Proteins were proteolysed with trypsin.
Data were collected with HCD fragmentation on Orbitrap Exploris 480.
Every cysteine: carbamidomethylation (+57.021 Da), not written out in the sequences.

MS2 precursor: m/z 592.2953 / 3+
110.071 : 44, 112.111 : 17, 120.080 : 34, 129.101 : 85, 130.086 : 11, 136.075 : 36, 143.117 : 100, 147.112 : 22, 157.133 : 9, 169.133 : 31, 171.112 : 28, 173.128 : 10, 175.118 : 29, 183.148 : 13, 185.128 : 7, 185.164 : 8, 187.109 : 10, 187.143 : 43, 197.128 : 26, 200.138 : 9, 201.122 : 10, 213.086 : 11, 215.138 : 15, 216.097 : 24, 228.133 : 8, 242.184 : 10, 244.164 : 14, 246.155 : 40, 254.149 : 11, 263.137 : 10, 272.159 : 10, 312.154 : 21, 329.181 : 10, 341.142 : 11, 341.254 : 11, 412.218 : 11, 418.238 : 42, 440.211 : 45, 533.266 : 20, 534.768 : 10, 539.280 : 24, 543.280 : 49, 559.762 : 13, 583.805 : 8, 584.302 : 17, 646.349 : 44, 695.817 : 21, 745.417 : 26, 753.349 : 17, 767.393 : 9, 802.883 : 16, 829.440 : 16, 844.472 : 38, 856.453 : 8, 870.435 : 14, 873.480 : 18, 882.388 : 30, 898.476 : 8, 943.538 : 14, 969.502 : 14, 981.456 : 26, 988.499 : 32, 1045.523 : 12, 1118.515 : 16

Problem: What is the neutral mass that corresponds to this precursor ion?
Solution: Taking the proton mass 1.00728 off the m/z and then multiplying by 3 gives 1773.864 Da.

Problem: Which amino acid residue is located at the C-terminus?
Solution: That is arginine (R).

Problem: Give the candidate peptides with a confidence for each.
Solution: GITINSAHVEYQTDAR
Confidence in the match: secure

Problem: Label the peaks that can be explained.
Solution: immonium H 110.071 | immonium Y 136.075 | a2 143.117 | b2 171.112 | y1 175.118 | a3 244.164 | y2 246.155 | b3-H2O 254.149 | b3 272.159 | internal-TIN 329.181 | y9(2+) 559.762 | y12(2+) 695.817 | y6 753.349 | y14(2+) 802.883 | y7 882.388 | y8 981.456 | y9 1118.515

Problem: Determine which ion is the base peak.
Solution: m/z 143.117: a2, the first 2 residues (GI), charge 1+, minus CO.